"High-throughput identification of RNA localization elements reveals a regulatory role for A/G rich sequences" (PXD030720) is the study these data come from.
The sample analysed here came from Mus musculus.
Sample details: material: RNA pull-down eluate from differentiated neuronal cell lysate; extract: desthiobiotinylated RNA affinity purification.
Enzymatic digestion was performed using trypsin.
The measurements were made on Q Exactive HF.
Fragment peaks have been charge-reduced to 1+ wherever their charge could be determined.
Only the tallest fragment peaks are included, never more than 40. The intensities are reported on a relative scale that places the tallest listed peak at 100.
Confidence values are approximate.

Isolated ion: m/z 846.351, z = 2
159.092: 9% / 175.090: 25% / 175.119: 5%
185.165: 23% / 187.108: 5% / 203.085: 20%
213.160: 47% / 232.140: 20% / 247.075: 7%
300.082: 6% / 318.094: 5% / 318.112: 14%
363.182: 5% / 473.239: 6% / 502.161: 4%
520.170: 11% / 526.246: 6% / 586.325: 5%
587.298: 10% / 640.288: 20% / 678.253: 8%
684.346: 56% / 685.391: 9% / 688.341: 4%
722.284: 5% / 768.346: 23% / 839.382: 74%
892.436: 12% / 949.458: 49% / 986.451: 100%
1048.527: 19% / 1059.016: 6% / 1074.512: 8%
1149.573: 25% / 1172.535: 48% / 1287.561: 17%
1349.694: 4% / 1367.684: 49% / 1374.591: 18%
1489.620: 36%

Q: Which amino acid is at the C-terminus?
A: Arginine, R.

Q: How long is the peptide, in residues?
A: Peptide length = 14 residues.

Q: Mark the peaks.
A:
ion	m/z
y_1	175.119
y_2	232.140
y_3	363.182
y_4	526.246
y_5	640.288
y_6	768.346
y_7	839.382
y_8	986.451
y_9	1172.535
y_10	1287.561
y_11	1374.591
y_12	1489.620
b_2	203.085
b_3	318.112
b_5	520.170
b_5-H2O	502.161
a_2	175.090
int(MD)	247.075
int(DSD-H2O)	300.082
int(DSD)	318.094
W immonium	159.092

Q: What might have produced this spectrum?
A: AMDSDWFAQNYMGR
Probability correct: 99%
Next best: none

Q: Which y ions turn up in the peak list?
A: y1, y2, y3, y4, y5, y6, y7, y8, y9, y10, y11 and y12.

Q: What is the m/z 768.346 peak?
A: The ion y_6 accounts for m/z 768.346: the last 6 residues (QNYMGR), charge 1+.

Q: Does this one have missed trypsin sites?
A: None.